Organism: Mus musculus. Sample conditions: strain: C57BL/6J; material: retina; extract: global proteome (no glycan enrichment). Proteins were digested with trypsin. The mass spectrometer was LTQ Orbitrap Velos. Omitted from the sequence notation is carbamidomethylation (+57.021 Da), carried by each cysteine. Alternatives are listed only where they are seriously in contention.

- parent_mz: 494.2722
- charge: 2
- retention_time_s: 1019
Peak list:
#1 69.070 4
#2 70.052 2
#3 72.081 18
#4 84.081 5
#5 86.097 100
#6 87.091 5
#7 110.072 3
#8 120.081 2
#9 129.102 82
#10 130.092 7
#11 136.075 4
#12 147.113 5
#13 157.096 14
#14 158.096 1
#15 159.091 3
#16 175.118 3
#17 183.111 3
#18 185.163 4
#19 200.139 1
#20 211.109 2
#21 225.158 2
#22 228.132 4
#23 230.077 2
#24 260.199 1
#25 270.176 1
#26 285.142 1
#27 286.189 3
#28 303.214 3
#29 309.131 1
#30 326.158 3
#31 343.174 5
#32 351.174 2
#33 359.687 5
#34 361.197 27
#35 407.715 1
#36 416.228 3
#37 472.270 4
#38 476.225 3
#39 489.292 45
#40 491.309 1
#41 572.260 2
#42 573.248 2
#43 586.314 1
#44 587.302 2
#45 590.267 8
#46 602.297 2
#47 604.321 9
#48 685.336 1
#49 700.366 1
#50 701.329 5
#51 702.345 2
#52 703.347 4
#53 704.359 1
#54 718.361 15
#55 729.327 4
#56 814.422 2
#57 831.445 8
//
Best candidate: GVINDWRK
How sure: 0.99
Modified residues: none
Calculated mass: 986.5298 Da
Precursor error: +0.1 ppm
Taxon: Mus musculus
Observed mass: 986.530 Da
Stretches of unproven order: G1-V2
Ion assignments:
imm. V	72.081
imm. K-NH3	84.081
imm. L/I	86.097
a2	129.102
y1	147.113
b2	157.096
imm. W	159.091
int(ND)	230.077
y2-NH3	286.189
y2	303.214
y5-NH3++	351.174
y5++	359.687
y6-NH3++	407.715
y6++	416.228
y3-NH3	472.270
y3	489.292
int(NDWR)	572.260
y4-H2O	586.314
y4-NH3	587.302
y4	604.321
b6	685.336
y5-NH3	701.329
y5	718.361
y6-NH3	814.422
y6	831.445